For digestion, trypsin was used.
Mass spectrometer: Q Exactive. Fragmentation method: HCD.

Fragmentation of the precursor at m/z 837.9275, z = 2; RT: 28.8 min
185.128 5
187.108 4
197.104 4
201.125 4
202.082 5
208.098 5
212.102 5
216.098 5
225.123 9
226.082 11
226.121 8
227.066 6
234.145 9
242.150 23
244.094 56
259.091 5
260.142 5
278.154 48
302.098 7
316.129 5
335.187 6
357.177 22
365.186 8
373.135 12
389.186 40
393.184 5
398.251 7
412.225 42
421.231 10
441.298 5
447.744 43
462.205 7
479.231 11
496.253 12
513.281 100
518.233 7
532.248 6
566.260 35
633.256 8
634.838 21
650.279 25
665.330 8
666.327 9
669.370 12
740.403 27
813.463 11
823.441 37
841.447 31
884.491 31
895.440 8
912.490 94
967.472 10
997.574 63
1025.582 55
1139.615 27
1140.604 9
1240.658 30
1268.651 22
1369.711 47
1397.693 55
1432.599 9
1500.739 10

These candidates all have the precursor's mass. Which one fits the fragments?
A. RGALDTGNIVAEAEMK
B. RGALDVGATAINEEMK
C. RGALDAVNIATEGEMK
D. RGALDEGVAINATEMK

The answer is B, RGALDVGATAINEEMK.

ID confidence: 0.99
Peak assignments: [(513.281, "b5"), (912.490, "b10"), (997.574, "a11"), (244.094, "internal-NE"), (1397.693, "b14"), (1025.582, "b11"), (278.154, "y2"), (1369.711, "a14"), (447.744, "b10-H2O^2"), (412.225, "b9-H2O^2"), (389.186, "y3-H2O"), (823.441, "b9-H2O"), (841.447, "b9"), (884.491, "a10"), (1240.658, "a13"), (1139.615, "b12"), (740.403, "b8"), (650.279, "y5"), (242.150, "internal-GAL"), (357.177, "internal-INE"), (1268.651, "b13"), (634.838, "b13^2"), (373.135, "internal-NEE"), (669.370, "b7"), (496.253, "b5-NH3"), (813.463, "a9"), (226.082, "internal-NE-H2O"), (1500.739, "y15-H2O"), (421.231, "b9^2"), (633.256, "y5-NH3"), (518.233, "y4-H2O"), (398.251, "b4"), (532.248, "y10^2"), (216.098, "internal-NE-CO"), (260.142, "y2-H2O"), (259.091, "internal-EE"), (185.128, "internal-AL"), (197.104, "b2-NH3")]